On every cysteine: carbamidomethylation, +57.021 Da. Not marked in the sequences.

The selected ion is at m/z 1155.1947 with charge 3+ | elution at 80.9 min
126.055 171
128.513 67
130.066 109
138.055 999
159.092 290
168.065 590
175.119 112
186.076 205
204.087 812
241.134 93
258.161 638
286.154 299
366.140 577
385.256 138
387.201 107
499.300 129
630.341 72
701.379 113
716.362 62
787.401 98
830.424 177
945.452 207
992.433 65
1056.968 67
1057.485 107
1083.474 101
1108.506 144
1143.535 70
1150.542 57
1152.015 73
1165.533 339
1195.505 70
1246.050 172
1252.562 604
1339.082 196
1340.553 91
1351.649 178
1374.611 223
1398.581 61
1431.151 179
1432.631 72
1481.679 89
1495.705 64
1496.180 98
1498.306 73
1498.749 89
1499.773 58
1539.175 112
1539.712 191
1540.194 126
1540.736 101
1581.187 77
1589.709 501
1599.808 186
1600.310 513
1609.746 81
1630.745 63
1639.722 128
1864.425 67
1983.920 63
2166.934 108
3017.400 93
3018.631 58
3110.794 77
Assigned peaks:
- y1 +R, 175.119
- y3 +PI, 385.256
- y4 +N, 499.300
- y5 +M, 630.341
- y6 +A, 701.379
- y7 +E, 830.424
- y8 +D, 945.452
- y9 +Y, 1108.506
- y10 +G, 1165.533
- y11 +S, 1252.562
- y12 +V, 1351.649
- y14 +EE, 1609.746
- y19++, 1083.474
- y20++ +H, 1152.015
- y21++ +S, 1195.505
- y22++ +T, 1246.050
- y23++ +W, 1339.082
- y24++ +A, 1374.611
- y25++ +L, 1431.151
- y27++ +SE, 1539.175
- y28++ +T, 1589.709
- b2 +WV, 286.154
- b3 +T, 387.201
- b6 +SEL, 716.362
- b7 +A, 787.401
- b17, 1983.920
- b17++, 992.433
- b18++ +E, 1056.968
- y28-NH3++, 1581.187
- y29-NH3++, 1630.745
- b10-H2O, 1143.535
- a2, 258.161
- Imm-W, 159.092
Leading candidate: WVTSELAWTSHPESGWEEVSGYDEAMNPIR
Chance of being right: 99%
Modified residues: none
Error: +4.6 ppm
Explained intensity: 49%
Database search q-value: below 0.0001
From protein: Ephrin type-B receptor 3 (Ephb3, P54754)
Protein positions: 39-68
Organism: Mus musculus

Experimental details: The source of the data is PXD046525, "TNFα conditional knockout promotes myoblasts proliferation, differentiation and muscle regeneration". Sample from Mus musculus. Recorded for this sample: material: primary myoblasts; genotype: floxed control (Tnf flox); time: 2 days differentiation; extract: cytoplasmic protein fraction. Peptides were produced with trypsin as the protease. The mass spectrometer used was Orbitrap Exploris 480, with HCD as the fragmentation method.